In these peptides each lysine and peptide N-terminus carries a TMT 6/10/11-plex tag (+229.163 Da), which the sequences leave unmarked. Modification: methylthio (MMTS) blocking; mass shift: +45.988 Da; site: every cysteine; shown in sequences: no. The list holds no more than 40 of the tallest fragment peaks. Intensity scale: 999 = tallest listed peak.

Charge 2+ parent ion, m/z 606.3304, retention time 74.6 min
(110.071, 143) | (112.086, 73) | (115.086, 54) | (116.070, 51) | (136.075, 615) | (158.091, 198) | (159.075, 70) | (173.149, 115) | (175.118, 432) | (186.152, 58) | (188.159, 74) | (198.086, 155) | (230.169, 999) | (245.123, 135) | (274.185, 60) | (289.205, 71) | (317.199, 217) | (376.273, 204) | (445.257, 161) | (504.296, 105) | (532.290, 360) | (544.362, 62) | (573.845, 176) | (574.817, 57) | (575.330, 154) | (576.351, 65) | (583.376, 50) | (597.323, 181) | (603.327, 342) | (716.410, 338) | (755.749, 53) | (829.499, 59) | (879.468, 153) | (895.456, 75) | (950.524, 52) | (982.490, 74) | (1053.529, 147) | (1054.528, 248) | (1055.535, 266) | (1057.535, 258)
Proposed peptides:
#1 SAGSALYASR, probability 99%
PTMs: only the fixed ones
Elemental formula: C49[13C]4H87N14[15N]O17
Error: -3.8 ppm
Bonds covered: 7 of 9
Order not shown by the fragments: A2-G3, A8-S9
Matched peaks: 112.086 -> immonium R-NH3 | 136.075 -> immonium Y | 158.091 -> y(1)-NH3 | 159.075 -> internal-SA | 175.118 -> y(1) | 230.169 -> intact tag | 245.123 -> y(2)-NH3 | 289.205 -> a(1) | 317.199 -> b(1) | 445.257 -> b(3) | 504.296 -> a(4) | 532.290 -> b(4) | 575.330 -> a(5) | 597.323 -> p-H2O++ | 603.327 -> b(5) | 716.410 -> b(6) | 879.468 -> b(7) | 895.456 -> y(9)

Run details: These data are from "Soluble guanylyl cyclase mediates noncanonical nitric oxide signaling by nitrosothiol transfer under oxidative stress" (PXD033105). The study's record names Mus musculus and Rattus norvegicus. Enzyme: trypsin. The data come from Q Exactive HF.